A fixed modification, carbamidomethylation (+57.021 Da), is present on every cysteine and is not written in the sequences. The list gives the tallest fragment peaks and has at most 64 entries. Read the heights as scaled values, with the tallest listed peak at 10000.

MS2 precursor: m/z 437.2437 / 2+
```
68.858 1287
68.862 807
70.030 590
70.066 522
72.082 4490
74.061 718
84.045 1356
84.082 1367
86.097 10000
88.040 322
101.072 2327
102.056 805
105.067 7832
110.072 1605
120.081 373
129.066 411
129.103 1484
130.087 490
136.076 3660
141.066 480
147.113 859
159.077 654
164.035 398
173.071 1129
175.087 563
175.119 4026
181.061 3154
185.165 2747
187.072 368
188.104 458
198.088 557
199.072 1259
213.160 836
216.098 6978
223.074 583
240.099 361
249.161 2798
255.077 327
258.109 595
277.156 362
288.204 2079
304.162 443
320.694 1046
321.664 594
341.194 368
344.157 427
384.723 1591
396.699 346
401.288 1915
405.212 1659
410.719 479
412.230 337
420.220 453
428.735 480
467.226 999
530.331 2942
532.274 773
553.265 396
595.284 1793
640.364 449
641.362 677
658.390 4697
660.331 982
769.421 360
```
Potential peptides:
1. SQQEILR, probability 99%
Mods: none; Elemental formula: C36H64N12O13; Monoisotopic mass: 872.4716 Da; Precursor error: +1.4 ppm; Share of listed intensity explained: 47%; Bonds covered: 5 of 6; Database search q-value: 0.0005; Protein's organism: Mus musculus; Measured neutral mass: 872.473 Da
Matched peaks: 84.045 = imm E-18; 86.097 = imm L/I; 101.072 = imm Q; 102.056 = imm E; 175.119 = y(1); 188.104 = a(2); 198.088 = b(2)-18; 199.072 = b(2)-17; 216.098 = b(2); 240.099 = internal QE-18; 258.109 = internal QE; 288.204 = y(2); 320.694 = y(5)-18^2; 344.157 = b(3); 384.723 = y(6)-18^2; 401.288 = y(3); 428.735 = p-17^2; 530.331 = y(4); 641.362 = y(5)-17; 658.390 = y(5); 769.421 = y(6)-17

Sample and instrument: Sample source (organism): Mus musculus. Recorded for this sample: material: primary hepatocytes; genotype: liver-specific Cluh knockout. Protease: trypsin. Instrument = Q Exactive; fragmentation = HCD.